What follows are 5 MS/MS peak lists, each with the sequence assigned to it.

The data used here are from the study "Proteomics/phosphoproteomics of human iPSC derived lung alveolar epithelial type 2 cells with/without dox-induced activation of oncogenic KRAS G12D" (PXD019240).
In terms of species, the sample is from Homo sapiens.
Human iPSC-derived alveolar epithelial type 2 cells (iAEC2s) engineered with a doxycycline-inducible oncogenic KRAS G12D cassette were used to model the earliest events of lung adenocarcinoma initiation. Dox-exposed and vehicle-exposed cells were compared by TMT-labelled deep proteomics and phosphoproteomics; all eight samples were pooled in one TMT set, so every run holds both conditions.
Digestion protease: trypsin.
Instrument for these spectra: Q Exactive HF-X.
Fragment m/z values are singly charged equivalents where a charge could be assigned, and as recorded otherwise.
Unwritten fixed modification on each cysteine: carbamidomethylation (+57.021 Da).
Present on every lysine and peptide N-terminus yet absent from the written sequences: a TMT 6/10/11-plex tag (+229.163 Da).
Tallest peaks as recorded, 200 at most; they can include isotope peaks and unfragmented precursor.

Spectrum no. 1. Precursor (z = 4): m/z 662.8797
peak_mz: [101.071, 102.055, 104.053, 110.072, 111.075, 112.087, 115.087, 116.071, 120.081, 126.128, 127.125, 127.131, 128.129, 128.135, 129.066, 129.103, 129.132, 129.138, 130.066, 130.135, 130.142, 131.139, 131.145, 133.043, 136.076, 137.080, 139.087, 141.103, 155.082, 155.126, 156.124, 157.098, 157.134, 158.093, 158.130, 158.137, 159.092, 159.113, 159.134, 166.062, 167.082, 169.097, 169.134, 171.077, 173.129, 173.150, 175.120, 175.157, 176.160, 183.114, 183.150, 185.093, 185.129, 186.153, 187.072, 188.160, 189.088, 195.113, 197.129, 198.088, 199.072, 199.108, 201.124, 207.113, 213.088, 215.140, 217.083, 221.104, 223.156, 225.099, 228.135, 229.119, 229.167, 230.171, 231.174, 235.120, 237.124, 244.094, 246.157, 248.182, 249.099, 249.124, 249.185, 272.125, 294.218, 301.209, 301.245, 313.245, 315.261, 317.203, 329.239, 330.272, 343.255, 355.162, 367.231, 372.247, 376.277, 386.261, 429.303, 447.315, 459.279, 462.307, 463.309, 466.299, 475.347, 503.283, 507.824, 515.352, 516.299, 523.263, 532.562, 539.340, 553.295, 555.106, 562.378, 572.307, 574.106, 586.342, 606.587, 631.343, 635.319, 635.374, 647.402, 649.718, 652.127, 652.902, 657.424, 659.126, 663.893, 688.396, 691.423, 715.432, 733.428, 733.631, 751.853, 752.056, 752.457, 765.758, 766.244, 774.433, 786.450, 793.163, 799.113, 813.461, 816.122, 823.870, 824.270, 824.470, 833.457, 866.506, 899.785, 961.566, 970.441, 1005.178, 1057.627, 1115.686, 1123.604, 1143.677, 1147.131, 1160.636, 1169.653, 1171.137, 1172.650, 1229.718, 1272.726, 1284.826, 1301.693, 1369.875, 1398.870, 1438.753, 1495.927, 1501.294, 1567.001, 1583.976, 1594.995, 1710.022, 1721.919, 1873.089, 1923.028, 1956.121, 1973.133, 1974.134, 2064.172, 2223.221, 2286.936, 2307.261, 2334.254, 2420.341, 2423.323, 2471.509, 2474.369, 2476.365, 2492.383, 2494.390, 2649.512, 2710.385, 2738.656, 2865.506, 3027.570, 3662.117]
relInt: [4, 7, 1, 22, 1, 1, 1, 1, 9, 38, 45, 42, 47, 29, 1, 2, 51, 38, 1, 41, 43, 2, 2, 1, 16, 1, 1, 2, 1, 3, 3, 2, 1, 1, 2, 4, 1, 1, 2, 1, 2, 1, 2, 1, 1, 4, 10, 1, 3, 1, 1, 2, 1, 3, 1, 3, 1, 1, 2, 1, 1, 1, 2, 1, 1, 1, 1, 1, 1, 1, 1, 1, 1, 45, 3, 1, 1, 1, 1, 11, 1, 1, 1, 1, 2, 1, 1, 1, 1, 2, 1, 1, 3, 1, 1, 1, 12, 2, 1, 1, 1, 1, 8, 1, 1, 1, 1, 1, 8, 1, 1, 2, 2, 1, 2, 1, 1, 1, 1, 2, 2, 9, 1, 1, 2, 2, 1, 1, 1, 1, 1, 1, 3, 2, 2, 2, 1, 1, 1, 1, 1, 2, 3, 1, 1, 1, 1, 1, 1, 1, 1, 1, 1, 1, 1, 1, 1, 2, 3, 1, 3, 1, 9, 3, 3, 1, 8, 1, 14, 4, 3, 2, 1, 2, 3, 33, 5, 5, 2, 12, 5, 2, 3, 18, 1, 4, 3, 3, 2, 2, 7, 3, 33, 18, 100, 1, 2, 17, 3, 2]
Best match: LNEAKEEFTSGGPLGQKR [highly likely]
Annotated peaks:
| m/z | ion |
|---|---|
| 101.071 | immonium Q |
| 102.055 | immonium E |
| 112.087 | immonium R-NH3 |
| 120.081 | immonium F |
| 126.128 | tag reporter |
| 127.125 | tag reporter |
| 127.131 | tag reporter |
| 128.129 | tag reporter |
| 128.135 | tag reporter |
| 129.132 | tag reporter |
| 129.138 | tag reporter |
| 130.135 | tag reporter |
| 130.142 | tag reporter |
| 131.139 | tag reporter |
| 131.145 | tag reporter |
| 158.093 | y1-NH3 |
| 175.120 | y1 |
| 230.171 | whole tag |
| 231.174 | whole tag isotope |
| 315.261 | a1 |
| 343.255 | b1 |
| 429.303 | a2 |
| 507.824 | b5^2+ |
| 515.352 | y2-NH3 |
| 586.342 | b3 |
| 688.396 | y15^3+ |
| 1115.686 | a6 |
| 1143.677 | b6 |
| 1229.718 | y10 |
| 1272.726 | b7 |
| 1721.919 | b12 |
| 2474.369 | b17 |

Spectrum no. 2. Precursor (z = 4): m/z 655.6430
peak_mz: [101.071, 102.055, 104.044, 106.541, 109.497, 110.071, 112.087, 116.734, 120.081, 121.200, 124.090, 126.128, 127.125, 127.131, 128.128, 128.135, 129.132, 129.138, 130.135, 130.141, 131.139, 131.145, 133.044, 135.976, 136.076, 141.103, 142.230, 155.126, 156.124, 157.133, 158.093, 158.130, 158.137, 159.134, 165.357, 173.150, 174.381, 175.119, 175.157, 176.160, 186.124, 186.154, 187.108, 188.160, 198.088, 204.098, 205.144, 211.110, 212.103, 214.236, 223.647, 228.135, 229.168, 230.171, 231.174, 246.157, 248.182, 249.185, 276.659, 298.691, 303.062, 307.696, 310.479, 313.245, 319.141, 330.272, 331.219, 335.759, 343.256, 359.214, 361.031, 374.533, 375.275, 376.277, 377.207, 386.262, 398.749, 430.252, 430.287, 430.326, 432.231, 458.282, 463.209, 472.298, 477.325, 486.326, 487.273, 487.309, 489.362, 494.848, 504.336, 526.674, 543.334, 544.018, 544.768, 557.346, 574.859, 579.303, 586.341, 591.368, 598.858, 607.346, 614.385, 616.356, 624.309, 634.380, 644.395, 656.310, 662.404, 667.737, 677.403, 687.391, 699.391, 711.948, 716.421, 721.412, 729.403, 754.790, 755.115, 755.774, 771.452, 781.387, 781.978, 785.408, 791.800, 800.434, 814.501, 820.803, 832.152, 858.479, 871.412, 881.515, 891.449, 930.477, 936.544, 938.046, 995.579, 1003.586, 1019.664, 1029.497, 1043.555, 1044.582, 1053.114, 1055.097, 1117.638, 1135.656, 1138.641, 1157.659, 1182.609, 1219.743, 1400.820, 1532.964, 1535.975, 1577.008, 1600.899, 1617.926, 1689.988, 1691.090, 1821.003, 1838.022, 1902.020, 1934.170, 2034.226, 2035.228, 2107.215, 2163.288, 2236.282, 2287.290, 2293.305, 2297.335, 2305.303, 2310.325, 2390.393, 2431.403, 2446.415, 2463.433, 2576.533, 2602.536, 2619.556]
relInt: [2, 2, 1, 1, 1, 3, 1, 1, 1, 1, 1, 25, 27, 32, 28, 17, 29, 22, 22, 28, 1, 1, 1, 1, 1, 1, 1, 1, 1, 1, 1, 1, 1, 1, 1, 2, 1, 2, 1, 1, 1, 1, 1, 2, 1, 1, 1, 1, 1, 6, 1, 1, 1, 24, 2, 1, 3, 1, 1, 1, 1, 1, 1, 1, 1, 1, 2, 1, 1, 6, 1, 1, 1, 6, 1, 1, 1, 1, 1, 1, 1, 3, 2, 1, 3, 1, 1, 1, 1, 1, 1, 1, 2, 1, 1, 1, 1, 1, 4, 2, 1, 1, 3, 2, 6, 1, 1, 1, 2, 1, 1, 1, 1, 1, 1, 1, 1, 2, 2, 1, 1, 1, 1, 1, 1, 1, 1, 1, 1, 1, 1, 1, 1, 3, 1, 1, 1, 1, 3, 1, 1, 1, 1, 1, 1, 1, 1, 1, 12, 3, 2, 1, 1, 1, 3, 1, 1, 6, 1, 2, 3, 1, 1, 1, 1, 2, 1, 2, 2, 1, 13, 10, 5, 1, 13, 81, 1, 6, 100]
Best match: EVQTNELKAEKASQK [highly likely]
Annotated peaks:
| m/z | ion |
|---|---|
| 101.071 | immonium Q |
| 102.055 | immonium E |
| 126.128 | tag reporter |
| 127.125 | tag reporter |
| 127.131 | tag reporter |
| 128.128 | tag reporter |
| 128.135 | tag reporter |
| 129.132 | tag reporter |
| 129.138 | tag reporter |
| 130.135 | tag reporter |
| 130.141 | tag reporter |
| 131.139 | tag reporter |
| 131.145 | tag reporter |
| 230.171 | whole tag |
| 231.174 | whole tag isotope |
| 331.219 | a1 |
| 359.214 | b1 |
| 376.277 | y1 |
| 430.287 | a2 |
| 458.282 | b2 |
| 486.326 | y2-H2O |
| 487.309 | y2-NH3 |
| 504.336 | y2 |
| 574.859 | y6^2+ |
| 586.341 | b3 |
| 591.368 | y3 |
| 644.395 | y4-H2O |
| 662.404 | y4 |
| 687.391 | b4 |
| 930.477 | b6 |
| 1019.664 | y5 |
| 1043.555 | b7 |
| 1219.743 | y7 |
| 1400.820 | b8 |
| 1577.008 | y8 |
| 1600.899 | b10 |
| 2034.226 | y12 |
| 2035.228 | y12 isotope |
| 2619.556 | p |

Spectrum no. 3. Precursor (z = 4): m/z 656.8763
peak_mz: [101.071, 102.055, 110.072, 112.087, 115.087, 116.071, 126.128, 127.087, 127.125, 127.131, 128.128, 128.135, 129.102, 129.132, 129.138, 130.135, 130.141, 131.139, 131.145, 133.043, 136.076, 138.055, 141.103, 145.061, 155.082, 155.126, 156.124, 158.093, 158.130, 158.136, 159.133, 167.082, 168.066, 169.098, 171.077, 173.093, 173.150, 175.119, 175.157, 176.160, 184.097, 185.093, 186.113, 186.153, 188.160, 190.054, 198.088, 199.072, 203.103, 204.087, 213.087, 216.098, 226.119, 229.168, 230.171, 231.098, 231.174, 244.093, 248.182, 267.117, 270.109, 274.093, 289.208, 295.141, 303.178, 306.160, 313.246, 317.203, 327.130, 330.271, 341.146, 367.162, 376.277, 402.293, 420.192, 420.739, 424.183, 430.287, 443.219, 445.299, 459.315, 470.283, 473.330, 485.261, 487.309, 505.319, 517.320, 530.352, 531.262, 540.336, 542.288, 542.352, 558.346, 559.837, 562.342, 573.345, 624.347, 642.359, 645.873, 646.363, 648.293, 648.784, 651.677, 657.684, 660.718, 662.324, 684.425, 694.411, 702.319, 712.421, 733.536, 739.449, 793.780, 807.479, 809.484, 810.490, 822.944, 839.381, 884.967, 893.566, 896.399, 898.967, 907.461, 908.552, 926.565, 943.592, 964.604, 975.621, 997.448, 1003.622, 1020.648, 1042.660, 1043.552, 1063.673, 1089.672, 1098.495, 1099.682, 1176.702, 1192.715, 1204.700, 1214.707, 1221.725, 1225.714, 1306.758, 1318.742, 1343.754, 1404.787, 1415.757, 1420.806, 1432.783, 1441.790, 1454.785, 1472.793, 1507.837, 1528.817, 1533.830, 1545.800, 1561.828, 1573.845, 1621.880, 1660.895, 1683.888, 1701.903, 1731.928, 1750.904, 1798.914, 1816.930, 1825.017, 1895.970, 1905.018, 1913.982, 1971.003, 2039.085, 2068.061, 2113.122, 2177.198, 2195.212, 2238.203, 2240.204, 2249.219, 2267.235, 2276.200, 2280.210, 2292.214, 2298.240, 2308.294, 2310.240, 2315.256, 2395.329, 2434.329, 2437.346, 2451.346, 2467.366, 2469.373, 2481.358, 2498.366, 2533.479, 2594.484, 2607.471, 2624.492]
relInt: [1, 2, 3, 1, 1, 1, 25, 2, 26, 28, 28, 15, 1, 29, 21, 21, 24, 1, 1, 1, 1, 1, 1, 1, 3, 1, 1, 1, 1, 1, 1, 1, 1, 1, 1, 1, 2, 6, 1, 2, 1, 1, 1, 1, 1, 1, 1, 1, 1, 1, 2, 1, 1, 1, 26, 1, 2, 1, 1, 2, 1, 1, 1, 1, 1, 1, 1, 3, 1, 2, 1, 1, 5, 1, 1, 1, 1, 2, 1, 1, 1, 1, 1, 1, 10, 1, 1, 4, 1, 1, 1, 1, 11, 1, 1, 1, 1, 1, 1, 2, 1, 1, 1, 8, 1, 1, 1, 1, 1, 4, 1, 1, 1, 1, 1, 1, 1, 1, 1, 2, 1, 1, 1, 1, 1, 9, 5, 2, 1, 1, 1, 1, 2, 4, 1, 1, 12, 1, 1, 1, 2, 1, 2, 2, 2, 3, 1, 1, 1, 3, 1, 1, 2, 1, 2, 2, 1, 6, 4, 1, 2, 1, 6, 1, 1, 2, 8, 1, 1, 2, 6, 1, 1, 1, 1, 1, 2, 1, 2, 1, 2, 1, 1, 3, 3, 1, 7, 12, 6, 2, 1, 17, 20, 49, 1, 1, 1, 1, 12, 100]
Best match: SLSEKNSNNEVACKK [highly likely]
Annotated peaks:
| m/z | ion |
|---|---|
| 102.055 | immonium E |
| 126.128 | tag reporter |
| 127.125 | tag reporter |
| 127.131 | tag reporter |
| 128.128 | tag reporter |
| 128.135 | tag reporter |
| 129.132 | tag reporter |
| 129.138 | tag reporter |
| 130.135 | tag reporter |
| 130.141 | tag reporter |
| 131.139 | tag reporter |
| 131.145 | tag reporter |
| 133.043 | immonium C(cam) |
| 230.171 | whole tag |
| 231.174 | whole tag isotope |
| 289.208 | a1 |
| 317.203 | b1 |
| 376.277 | y1 |
| 402.293 | a2 |
| 430.287 | b2 |
| 517.320 | b3 |
| 646.363 | b4 |
| 733.536 | y2 |
| 893.566 | y3 |
| 964.604 | y4 |
| 975.621 | a5 |
| 1003.622 | b5 |
| 1063.673 | y5 |
| 1176.702 | a7 |
| 1192.715 | y6 |
| 1204.700 | b7 |
| 1306.758 | y7 |
| 1318.742 | b8 |
| 1404.787 | a9 |
| 1415.757 | b9-NH3 |
| 1420.806 | y8 |
| 1432.783 | b9 |
| 1507.837 | y9 |
| 1533.830 | a10 |
| 1561.828 | b10 |
| 1621.880 | y10 |
| 1660.895 | b11 |
| 1731.928 | b12 |
| 2177.198 | y13-H2O |
| 2195.212 | y13 |
| 2249.219 | b14 |
| 2308.294 | y14 |
| 2624.492 | p |

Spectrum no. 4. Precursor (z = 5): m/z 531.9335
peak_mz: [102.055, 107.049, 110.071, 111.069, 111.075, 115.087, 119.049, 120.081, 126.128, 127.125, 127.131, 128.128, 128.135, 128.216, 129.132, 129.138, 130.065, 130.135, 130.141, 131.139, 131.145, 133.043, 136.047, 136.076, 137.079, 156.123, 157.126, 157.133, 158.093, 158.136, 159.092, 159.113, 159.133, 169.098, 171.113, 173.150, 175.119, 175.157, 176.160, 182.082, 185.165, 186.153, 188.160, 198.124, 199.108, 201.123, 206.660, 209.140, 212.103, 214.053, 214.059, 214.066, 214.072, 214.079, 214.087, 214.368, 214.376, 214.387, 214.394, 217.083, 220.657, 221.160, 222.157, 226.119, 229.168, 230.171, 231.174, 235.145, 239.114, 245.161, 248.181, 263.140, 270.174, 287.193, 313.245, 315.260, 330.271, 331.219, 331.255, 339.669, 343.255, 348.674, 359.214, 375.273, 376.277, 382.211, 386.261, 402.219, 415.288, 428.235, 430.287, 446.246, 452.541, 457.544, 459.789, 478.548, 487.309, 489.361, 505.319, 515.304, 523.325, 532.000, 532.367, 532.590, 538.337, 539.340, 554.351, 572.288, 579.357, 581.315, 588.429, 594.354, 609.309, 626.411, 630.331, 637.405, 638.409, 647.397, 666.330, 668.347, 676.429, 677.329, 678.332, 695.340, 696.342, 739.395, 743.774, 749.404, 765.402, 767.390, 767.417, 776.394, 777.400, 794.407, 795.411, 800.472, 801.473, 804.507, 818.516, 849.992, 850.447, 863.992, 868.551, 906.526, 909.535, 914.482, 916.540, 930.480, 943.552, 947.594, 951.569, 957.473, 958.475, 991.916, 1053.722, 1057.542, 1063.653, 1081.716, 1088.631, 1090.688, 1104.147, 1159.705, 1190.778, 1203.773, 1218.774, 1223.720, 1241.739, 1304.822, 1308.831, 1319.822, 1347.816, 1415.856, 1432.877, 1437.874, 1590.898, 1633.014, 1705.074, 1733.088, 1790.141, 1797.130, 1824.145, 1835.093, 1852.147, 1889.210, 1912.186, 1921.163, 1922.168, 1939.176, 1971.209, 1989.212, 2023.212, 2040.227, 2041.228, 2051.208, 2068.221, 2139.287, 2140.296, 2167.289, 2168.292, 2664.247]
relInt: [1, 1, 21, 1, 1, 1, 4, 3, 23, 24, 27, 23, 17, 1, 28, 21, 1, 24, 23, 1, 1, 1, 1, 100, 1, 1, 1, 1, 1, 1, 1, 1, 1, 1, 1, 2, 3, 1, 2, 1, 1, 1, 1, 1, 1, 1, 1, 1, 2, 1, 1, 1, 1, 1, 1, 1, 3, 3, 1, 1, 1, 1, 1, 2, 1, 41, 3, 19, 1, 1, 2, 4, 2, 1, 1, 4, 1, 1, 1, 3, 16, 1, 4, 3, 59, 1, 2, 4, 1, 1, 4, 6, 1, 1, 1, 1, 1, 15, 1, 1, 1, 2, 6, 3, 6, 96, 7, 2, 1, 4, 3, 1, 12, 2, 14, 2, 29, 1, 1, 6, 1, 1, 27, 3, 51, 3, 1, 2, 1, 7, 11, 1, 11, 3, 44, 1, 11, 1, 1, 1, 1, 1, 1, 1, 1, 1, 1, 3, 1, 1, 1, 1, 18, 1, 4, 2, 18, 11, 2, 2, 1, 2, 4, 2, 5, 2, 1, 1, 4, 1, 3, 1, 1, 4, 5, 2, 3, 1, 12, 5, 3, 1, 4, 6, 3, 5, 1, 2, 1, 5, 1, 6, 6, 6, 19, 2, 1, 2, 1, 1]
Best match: LPNLGKHEKFSEVLK [almost certain]
Annotated peaks:
| m/z | ion |
|---|---|
| 102.055 | immonium E |
| 110.071 | immonium H |
| 111.075 | immonium H isotope |
| 120.081 | immonium F |
| 126.128 | tag reporter |
| 127.125 | tag reporter |
| 127.131 | tag reporter |
| 128.128 | tag reporter |
| 128.135 | tag reporter |
| 129.132 | tag reporter |
| 129.138 | tag reporter |
| 130.135 | tag reporter |
| 130.141 | tag reporter |
| 131.139 | tag reporter |
| 131.145 | tag reporter |
| 230.171 | whole tag |
| 231.174 | whole tag isotope |
| 315.260 | a1 |
| 343.255 | b1 |
| 376.277 | y1 |
| 382.211 | int(PNLG) |
| 489.361 | y2 |
| 554.351 | b3 |
| 588.429 | y3 |
| 804.507 | y5 |
| 951.569 | y6 |
| 1053.722 | a6 |
| 1081.716 | b6 |
| 1190.778 | a7 |
| 1218.774 | b7 |
| 1308.831 | y7 |
| 1319.822 | a8 |
| 1347.816 | b8 |
| 1437.874 | y8 |
| 1705.074 | b9 |
| 1824.145 | a10 |
| 1852.147 | b10 |
| 1921.163 | b11-H2O |
| 1922.168 | b11-H2O isotope |
| 1939.176 | b11 |
| 1971.209 | y11-H2O |
| 1989.212 | y11 |
| 2040.227 | a12 |
| 2041.228 | a12 isotope |
| 2051.208 | b12-NH3 |
| 2068.221 | b12 |
| 2139.287 | a13 |
| 2140.296 | a13 isotope |
| 2167.289 | b13 |
| 2168.292 | b13 isotope |

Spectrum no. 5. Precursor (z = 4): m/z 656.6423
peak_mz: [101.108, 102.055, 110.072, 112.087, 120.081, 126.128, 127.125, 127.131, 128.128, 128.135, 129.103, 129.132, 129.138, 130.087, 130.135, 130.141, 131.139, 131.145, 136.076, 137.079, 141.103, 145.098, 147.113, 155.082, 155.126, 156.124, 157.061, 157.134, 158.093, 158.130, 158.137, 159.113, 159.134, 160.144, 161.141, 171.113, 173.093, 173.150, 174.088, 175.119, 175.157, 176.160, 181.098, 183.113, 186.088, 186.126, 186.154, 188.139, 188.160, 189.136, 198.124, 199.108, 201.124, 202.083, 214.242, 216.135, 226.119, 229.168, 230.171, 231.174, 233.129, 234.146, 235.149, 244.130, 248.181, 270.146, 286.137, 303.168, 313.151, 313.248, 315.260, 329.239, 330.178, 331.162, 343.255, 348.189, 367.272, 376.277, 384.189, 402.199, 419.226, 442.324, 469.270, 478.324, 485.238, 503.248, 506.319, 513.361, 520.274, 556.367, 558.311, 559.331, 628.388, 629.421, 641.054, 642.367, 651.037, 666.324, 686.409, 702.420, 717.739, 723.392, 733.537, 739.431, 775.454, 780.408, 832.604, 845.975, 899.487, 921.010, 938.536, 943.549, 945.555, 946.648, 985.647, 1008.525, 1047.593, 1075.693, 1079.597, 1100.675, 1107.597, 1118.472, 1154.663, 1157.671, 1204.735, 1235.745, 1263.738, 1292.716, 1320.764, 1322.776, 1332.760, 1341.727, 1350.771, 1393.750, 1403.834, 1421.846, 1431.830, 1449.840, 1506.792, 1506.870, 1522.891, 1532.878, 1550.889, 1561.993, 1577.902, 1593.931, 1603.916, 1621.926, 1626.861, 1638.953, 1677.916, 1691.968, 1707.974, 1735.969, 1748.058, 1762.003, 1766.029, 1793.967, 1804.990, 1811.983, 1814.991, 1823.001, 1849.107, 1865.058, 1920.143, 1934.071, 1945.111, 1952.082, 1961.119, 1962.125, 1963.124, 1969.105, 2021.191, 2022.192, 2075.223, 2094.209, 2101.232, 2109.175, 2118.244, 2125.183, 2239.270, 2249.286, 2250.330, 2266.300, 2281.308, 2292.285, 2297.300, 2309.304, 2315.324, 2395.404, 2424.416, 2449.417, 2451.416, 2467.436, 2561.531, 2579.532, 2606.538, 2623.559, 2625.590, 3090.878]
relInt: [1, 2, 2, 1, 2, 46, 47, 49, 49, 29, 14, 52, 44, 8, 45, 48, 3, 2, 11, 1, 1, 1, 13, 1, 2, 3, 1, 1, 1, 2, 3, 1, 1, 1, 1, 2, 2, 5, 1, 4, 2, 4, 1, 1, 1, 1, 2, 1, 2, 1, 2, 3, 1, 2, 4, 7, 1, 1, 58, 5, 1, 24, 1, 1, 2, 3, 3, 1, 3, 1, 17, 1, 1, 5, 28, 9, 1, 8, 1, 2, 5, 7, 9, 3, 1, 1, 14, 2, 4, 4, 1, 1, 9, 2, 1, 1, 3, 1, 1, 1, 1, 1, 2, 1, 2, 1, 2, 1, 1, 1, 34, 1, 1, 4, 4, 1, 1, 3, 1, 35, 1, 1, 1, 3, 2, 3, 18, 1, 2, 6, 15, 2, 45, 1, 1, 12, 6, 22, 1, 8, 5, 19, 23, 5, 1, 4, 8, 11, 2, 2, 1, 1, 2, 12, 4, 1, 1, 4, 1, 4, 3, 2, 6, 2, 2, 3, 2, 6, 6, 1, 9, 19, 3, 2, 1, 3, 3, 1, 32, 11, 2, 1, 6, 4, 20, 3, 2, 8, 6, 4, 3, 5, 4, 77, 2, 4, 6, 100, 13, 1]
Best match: IYPTATGEKEENVKK [almost certain]
Annotated peaks:
| m/z | ion |
|---|---|
| 102.055 | immonium E |
| 126.128 | tag reporter |
| 127.125 | tag reporter |
| 127.131 | tag reporter |
| 128.128 | tag reporter |
| 128.135 | tag reporter |
| 129.132 | tag reporter |
| 129.138 | tag reporter |
| 130.135 | tag reporter |
| 130.141 | tag reporter |
| 131.139 | tag reporter |
| 131.145 | tag reporter |
| 136.076 | immonium Y |
| 137.079 | immonium Y isotope |
| 230.171 | whole tag |
| 231.174 | whole tag isotope |
| 315.260 | a1 |
| 343.255 | b1 |
| 367.272 | y2^2+ |
| 376.277 | y1 |
| 478.324 | a2 |
| 506.319 | b2 |
| 686.409 | b4-H2O |
| 733.537 | y2 |
| 775.454 | b5 |
| 832.604 | y3 |
| 946.648 | y4 |
| 1075.693 | y5 |
| 1204.735 | y6 |
| 1561.993 | y7 |
| 1677.916 | b11 |
| 1748.058 | y9 |
| 1849.107 | y10 |
| 1920.143 | y11 |
| 2021.191 | y12 |
| 2022.192 | y12 isotope |
| 2101.232 | y13-NH3 |
| 2118.244 | y13 |
| 2281.308 | y14 |
| 2623.559 | p |